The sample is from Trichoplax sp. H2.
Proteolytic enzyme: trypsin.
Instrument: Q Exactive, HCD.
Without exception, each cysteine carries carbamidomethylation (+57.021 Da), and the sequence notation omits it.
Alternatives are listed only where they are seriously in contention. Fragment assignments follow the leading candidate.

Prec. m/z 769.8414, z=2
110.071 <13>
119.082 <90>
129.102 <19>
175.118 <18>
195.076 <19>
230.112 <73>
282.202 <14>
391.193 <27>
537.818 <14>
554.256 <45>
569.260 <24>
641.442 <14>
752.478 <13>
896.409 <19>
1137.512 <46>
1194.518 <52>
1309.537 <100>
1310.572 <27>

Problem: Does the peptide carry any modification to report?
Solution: No, there is none to report.

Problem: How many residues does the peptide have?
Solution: Its length is 14 residues.

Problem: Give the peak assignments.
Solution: y1 (175.118), b2 (230.112), y3 (391.193), y4 (554.256), y10++ (569.260), y7 (896.409), y10 (1137.512)

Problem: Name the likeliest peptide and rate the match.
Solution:
1. TQDGPGSDNIYSER: 0.99

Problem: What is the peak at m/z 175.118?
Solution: At m/z 175.118 the ion is y1, which denotes the last residue (R), charge 1+.

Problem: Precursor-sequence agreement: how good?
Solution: The computed m/z is 769.8395; the error is therefore +2.4 ppm.

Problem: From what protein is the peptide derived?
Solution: Uncharacterized protein (TRIADDRAFT_62000, B3SCK0, Trichoplax adhaerens), residues 215 to 228.

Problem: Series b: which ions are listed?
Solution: b2.